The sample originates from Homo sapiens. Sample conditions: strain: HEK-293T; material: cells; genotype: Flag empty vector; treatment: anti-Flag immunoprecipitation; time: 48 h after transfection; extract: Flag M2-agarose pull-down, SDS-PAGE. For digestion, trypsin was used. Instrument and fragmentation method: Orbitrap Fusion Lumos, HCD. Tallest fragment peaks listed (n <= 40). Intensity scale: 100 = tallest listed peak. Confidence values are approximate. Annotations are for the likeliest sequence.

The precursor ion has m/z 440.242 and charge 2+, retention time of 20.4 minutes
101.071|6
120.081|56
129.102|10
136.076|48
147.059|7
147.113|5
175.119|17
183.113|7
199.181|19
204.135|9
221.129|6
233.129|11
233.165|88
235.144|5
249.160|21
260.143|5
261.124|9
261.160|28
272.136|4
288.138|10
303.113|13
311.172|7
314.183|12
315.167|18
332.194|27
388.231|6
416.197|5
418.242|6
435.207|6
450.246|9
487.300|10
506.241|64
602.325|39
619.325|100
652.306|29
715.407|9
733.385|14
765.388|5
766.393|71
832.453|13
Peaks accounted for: 619.33: y5 | 233.17: a2 | 766.39: y6 | 506.24: y4 | 120.08: imm F | 261.16: b2 | 332.19: y3 | 315.17: y3-NH3 | 303.11: int(C(pam)Q) | 314.18: y3-H2O | 129.10: y1-H2O | 288.14: int(LC(pam)) | 204.14: y2 | 101.07: imm Q | 435.21: int(FLC(pam)) | 147.11: y1 | 260.14: int(LC(pam)-CO) | 416.20: int(LC(pam)Q)
Match: IFLC(pam)QGK
How sure: favoured
Other possibilities: none in contention
Neutral mass: 878.469 Da